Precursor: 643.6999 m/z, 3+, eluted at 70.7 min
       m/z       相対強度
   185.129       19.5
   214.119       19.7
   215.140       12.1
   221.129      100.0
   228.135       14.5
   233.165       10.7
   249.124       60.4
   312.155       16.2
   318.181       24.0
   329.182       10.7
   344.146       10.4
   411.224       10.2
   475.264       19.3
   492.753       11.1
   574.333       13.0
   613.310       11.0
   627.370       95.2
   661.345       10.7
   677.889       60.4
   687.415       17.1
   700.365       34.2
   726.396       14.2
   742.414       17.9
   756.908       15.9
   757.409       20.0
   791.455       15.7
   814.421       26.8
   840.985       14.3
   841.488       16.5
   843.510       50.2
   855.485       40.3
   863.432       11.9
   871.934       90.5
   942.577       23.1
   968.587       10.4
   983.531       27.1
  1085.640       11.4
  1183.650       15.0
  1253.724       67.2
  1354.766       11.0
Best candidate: TFVNITPAE(me)VGVLVGKDR
Conf.: 0.90
Modifications: methylation on E9; Calculated mass: 1928.0731 Da; Error: +2.5 ppm; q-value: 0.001; From protein: Profilin-1 (PFN1, P07737); Location: 39-56; Stretches of unproven order: T1-F2, N4-I5, P7-A8, G11-V12, G15-R18
Ions assigned: [(475.264, "y4"), (574.333, "y5 +V"), (687.415, "y6 +L"), (843.510, "y8 +GV"), (942.577, "y9 +V"), (1085.640, "y10 +E(me)"), (1253.724, "y12 +PA"), (627.370, "y12++"), (1354.766, "y13 +T"), (677.889, "y13++"), (791.455, "y15++ +NI"), (840.985, "y16++ +V"), (249.124, "b2 +TF"), (221.129, "a2"), (214.119, "int VN"), (215.140, "int IT"), (228.135, "int NI"), (312.155, "int PAE(me)"), (329.182, "int NIT"), (411.224, "int PAE(me)V"), (841.488, "y16++ iso1")]

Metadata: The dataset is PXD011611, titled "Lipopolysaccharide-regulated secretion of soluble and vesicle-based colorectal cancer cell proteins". Species of origin: Homo sapiens. The sample: health: colorectal cancer. Digestion of the proteins employed trypsin. The measurements used Q Exactive as the mass spectrometer and HCD for fragmentation.